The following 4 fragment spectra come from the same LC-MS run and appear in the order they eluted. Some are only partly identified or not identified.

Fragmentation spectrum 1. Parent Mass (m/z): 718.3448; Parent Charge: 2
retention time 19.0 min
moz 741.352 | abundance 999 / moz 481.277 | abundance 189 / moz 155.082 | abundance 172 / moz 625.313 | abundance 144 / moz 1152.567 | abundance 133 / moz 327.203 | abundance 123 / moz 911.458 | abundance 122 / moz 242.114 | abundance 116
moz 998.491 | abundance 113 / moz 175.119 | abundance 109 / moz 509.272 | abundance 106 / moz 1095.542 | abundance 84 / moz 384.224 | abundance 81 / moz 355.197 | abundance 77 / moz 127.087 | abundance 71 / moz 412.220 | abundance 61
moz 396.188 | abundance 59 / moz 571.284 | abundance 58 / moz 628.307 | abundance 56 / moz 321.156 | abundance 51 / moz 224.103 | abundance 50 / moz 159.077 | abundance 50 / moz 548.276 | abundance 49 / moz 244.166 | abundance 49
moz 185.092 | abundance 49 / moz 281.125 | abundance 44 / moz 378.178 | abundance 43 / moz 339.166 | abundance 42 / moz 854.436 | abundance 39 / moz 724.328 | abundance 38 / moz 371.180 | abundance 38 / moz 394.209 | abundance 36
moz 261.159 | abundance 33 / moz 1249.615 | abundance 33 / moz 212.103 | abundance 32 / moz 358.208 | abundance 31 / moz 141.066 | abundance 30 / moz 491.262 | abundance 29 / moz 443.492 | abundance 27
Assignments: -
Rank 1: not identified

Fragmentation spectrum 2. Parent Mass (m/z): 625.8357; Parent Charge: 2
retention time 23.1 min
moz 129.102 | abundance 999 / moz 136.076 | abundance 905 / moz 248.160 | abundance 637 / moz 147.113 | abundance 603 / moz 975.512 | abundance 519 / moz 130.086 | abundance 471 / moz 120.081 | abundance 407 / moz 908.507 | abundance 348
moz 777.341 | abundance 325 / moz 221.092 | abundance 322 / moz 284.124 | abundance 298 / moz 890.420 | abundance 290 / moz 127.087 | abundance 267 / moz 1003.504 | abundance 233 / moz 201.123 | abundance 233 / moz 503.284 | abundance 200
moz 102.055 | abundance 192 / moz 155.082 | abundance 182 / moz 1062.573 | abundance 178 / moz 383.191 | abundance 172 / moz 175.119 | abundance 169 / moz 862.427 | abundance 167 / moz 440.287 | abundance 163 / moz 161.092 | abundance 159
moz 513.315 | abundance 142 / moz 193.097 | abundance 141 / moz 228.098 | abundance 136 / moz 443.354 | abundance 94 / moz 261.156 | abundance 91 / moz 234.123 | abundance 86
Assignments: -
Rank 1: unidentified

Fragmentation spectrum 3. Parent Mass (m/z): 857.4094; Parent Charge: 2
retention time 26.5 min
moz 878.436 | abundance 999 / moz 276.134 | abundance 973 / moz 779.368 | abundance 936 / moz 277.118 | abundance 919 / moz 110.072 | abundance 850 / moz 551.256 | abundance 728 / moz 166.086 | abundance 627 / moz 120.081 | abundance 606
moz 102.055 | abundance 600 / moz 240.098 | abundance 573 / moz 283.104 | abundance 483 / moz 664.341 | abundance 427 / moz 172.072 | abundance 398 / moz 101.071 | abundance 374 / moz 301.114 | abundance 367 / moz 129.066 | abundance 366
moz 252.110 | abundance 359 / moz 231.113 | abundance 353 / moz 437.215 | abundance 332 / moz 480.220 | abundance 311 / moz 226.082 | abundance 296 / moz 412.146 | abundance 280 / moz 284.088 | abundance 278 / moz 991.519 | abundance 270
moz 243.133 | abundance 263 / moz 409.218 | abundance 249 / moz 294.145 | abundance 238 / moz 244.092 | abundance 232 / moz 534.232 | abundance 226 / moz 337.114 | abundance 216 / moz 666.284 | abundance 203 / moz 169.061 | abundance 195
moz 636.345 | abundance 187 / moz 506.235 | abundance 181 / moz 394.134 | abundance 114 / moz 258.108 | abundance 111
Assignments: -
Rank 1: no reliable match

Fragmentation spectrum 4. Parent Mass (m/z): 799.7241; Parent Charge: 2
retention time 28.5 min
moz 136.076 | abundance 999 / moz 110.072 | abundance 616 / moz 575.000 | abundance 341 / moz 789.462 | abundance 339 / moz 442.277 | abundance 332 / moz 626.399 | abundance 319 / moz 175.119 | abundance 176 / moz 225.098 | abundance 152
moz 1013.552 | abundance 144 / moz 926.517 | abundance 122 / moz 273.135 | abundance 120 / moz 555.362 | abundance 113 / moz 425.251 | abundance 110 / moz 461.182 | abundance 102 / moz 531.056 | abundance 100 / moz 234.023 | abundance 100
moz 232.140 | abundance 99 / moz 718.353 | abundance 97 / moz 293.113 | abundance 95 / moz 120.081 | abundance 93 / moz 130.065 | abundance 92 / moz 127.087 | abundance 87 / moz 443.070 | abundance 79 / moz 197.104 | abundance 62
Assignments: -
Rank 1: not identified

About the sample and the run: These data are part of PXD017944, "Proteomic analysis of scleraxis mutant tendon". Species of origin: Mus musculus. Plantaris tendon proteins extracted with 4 M guanidine-HCl; soluble fraction digested with trypsin on StrataClean resin after DTT reduction and iodoacetamide alkylation; nano LC-MS/MS on Ultimate 3000 coupled to Q Exactive. Recorded for this sample: material: plantaris tendon; genotype: wild type; treatment: mechanical overload; time: 14 days overload; extract: 4 M guanidine-HCl soluble fraction. The peptides come from proteins digested with trypsin. The peptides were measured on Q Exactive.